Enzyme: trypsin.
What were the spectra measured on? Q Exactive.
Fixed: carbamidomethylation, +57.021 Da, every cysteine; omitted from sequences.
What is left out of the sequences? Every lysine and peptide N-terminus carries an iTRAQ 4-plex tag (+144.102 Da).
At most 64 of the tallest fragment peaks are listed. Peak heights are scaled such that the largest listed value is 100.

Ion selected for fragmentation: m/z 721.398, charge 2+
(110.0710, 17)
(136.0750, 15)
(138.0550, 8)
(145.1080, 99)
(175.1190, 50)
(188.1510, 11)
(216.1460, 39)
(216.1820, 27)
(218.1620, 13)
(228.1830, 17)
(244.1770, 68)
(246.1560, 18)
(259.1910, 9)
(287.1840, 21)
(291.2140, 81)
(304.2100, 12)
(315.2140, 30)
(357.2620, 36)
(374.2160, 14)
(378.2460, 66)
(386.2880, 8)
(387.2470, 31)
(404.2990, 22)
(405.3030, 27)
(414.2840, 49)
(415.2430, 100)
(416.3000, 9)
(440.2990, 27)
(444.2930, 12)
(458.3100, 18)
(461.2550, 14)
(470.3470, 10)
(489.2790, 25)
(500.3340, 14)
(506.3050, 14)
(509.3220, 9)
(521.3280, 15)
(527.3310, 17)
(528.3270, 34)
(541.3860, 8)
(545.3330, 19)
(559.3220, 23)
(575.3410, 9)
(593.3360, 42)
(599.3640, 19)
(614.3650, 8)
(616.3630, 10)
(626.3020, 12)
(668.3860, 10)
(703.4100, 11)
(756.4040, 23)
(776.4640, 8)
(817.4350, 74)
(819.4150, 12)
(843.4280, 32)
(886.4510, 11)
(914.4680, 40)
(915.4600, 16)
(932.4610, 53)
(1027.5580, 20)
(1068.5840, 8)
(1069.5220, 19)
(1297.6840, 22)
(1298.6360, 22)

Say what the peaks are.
[(136.0750, "imm(Y)"), (145.1080, "whole tag"), (188.1510, "a1"), (216.1460, "b1"), (259.1910, "a2"), (287.1840, "b2"), (291.2140, "y1"), (378.2460, "y2"), (387.2470, "a3"), (415.2430, "b3"), (489.2790, "y3-NH3"), (500.3340, "a4"), (506.3050, "y3"), (528.3270, "b4"), (593.3360, "y4"), (599.3640, "b5"), (668.3860, "b6-H2O"), (756.4040, "y5"), (843.4280, "y6"), (914.4680, "y7"), (1027.5580, "y8")]

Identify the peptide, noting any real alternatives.
AAQLASYSQSK
Match confidence: very high